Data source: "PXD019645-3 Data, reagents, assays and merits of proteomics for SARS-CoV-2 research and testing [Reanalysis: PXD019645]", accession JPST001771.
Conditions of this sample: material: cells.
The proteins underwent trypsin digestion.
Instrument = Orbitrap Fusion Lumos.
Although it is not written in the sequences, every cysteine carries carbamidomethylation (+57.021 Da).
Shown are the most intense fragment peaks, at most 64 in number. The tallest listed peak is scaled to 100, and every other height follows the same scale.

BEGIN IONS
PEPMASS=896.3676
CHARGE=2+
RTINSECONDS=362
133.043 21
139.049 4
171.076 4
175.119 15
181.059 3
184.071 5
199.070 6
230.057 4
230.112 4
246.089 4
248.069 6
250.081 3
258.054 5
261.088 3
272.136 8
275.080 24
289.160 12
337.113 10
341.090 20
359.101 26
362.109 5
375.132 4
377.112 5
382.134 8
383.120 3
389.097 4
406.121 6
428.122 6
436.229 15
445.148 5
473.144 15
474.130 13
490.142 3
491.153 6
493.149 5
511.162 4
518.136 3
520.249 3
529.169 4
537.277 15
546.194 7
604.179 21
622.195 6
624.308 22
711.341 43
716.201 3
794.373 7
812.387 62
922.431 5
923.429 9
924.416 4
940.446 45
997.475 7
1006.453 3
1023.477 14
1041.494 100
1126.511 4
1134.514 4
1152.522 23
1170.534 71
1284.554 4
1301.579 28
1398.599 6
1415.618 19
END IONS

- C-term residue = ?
  Arginine, symbol R.

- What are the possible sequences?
  ESCNMETQTSSTFNR
Certainty: 0.99

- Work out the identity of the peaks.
  133.043 = imm. C(cam) | 175.119 = y1 | 199.070 = b2-H2O | 230.057 = internal SC-H2O | 230.112 = internal TQ | 246.089 = internal NM | 248.069 = internal SC | 261.088 = internal ME | 272.136 = y2-NH3 | 275.080 = internal CN | 289.160 = y2 | 359.101 = b3-H2O | 362.109 = internal SCN | 375.132 = internal NME | 377.112 = b3 | 406.121 = internal CNM | 436.229 = y3 | 473.144 = b4-H2O | 474.130 = b4-NH3 | 491.153 = b4 | 493.149 = internal SCNM | 520.249 = y4-NH3 | 537.277 = y4 | 604.179 = b5-H2O | 622.195 = b5 | 624.308 = y5 | 711.341 = y6 | 794.373 = y7-H2O | 812.387 = y7 | 922.431 = y8-H2O | 940.446 = y8 | 1023.477 = y9-H2O | 1041.494 = y9 | 1152.522 = y10-H2O | 1170.534 = y10 | 1284.554 = y11-NH3 | 1301.579 = y11 | 1398.599 = y12-NH3 | 1415.618 = y12

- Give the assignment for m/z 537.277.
  m/z 537.277 corresponds to y4, i.e. the last 4 residues (TFNR), charge 1+.